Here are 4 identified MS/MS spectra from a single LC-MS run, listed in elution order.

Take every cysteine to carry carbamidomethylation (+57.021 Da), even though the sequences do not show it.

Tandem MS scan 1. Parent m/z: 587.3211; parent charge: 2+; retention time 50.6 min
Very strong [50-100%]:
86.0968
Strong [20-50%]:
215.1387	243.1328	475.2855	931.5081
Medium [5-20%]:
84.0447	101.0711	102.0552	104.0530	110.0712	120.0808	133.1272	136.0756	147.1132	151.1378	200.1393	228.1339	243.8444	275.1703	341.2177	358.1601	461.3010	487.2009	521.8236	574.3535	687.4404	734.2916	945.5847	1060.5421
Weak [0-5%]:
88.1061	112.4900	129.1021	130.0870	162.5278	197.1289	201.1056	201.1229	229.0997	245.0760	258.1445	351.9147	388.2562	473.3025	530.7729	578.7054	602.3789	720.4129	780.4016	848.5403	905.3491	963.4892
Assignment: LEDELVSLQK - high, 99%
Organism: Homo sapiens; Order taken from the database: none
Peaks accounted for:
84.0447	immonium E-H2O
86.0968	immonium L/I
101.0711	immonium Q
102.0552	immonium E
129.1021	y1-H2O
130.0870	y1-NH3
147.1132	y1
201.1229	internal SL
215.1387	a2
243.1328	b2
245.0760	internal ED
258.1445	y2-NH3
275.1703	y2
358.1601	b3
388.2562	y3
475.2855	y4
487.2009	b4
530.7729	y9++
574.3535	y5
687.4404	y6
931.5081	y8
1060.5421	y9

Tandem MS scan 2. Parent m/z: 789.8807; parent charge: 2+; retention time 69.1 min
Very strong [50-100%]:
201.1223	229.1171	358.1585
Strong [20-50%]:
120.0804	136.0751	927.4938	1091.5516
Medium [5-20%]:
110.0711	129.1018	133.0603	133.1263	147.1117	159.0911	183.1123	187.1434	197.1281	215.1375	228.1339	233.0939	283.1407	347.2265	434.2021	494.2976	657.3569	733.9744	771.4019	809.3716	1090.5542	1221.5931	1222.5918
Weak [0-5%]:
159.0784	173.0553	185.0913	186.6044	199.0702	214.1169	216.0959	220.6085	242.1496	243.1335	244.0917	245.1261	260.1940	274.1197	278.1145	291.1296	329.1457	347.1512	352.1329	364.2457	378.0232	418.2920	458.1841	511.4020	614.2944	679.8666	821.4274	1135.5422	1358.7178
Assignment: DLEMYGVNYFSIK - high, 99%
Organism: Homo sapiens; Order taken from the database: D1-L2, G6-V7
Peaks accounted for:
120.0804	immonium F
129.1018	y1-H2O
136.0751	immonium Y
147.1117	y1
201.1223	a2
214.1169	internal VN
215.1375	internal LE-CO
229.1171	b2
243.1335	internal LE
260.1940	y2
278.1145	internal NY
347.2265	y3
352.1329	internal MYG
358.1585	b3
434.2021	internal YGVN
494.2976	y4
657.3569	y5
771.4019	y6
927.4938	y8
1090.5542	y9
1221.5931	y10

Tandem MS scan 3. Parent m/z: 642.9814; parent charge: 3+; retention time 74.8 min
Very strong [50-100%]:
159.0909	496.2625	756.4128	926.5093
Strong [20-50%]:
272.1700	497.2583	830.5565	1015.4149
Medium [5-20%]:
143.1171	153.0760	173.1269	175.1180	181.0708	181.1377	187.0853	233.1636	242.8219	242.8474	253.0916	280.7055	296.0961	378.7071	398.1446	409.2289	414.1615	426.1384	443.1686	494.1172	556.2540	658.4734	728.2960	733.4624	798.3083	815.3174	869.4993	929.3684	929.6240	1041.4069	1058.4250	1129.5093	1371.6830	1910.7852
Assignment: [Carbamyl]-HDFLGDSWGILFSHPR - high, 99%
Organism: Homo sapiens; Order taken from the database: G5-D6, L11-F12
Peaks accounted for:
153.0760	a1
159.0909	immonium W
175.1180	y1
181.0708	b1
272.1700	y2
296.0961	b2
378.7071	y6++
409.2289	y3
443.1686	b3
496.2625	y4
556.2540	b4
728.2960	b6
756.4128	y6
815.3174	b7
869.4993	y7
926.5093	y8
1058.4250	b9
1371.6830	y12

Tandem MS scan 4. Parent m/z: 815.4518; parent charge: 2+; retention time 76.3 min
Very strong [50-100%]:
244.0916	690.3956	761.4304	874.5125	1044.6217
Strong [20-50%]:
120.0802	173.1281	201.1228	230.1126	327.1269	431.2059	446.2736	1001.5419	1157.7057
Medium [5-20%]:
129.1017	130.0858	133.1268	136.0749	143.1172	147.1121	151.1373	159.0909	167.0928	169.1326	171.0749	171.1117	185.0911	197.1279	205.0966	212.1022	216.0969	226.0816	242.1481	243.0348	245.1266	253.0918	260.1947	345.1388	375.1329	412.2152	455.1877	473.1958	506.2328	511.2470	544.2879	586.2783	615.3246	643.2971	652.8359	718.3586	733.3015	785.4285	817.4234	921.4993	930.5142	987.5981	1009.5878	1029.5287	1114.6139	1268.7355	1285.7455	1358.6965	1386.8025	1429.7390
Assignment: NETQLGIIAPFWLK - high, 99%
Organism: Homo sapiens; Order taken from the database: N1-E2, P10-F11
Peaks accounted for:
120.0802	immonium F
129.1017	y1-H2O
130.0858	y1-NH3
143.1172	internal LG-CO
147.1121	y1
159.0909	immonium W
171.1117	internal LG
212.1022	internal TQ-H2O
216.0969	a2
226.0816	b2-H2O
230.1126	internal TQ
242.1481	internal QL
244.0916	b2
245.1266	internal PF
260.1947	y2
327.1269	b3-H2O
345.1388	b3
431.2059	internal PFW
446.2736	y3
455.1877	b4-H2O
473.1958	b4
544.2879	internal PFWL
586.2783	b5
643.2971	b6
690.3956	y5
761.4304	y6
874.5125	y7
987.5981	y8
1044.6217	y9
1157.7057	y10
1268.7355	y11-NH3
1285.7455	y11
1386.8025	y12

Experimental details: The sample was sourced from Homo sapiens. Sample conditions: strain: HCA2-hTert; material: primary fibroblasts; genotype: wild type; treatment: heavy SILAC labeling (13C6 Arg, 13C6 Lys); time: 4 days of labeling; medium: SILAC MEM with 15% dialyzed FBS; setting: confluent quiescent culture; fraction: 8. Fragmentation was carried out by HCD.